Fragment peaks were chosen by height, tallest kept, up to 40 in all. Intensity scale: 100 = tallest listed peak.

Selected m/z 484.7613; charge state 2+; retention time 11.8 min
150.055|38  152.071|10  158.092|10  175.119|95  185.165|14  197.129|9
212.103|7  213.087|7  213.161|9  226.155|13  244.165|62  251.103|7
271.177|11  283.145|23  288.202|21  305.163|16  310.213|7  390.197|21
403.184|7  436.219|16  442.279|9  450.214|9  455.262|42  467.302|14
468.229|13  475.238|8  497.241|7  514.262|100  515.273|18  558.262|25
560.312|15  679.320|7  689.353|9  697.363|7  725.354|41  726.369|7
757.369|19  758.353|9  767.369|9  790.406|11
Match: RLEDPNPK
How sure: favoured, 80%
Precursor neutral mass: 967.508 Da
Interpreted peaks: y2 = 244.165; y4 = 455.262; b4 = 514.262; b6 = 725.354; y2-H2O = 226.155; b4-NH3 = 497.241; a6 = 697.363

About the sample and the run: The material is from Nicotiana benthamiana. Sample conditions: material: leaf; treatment: biotin labelling; time: 30 min; extract: streptavidin enrichment of biotinylated proteins. Digestion enzyme: trypsin. How were the spectra acquired? On Q Exactive, using HCD.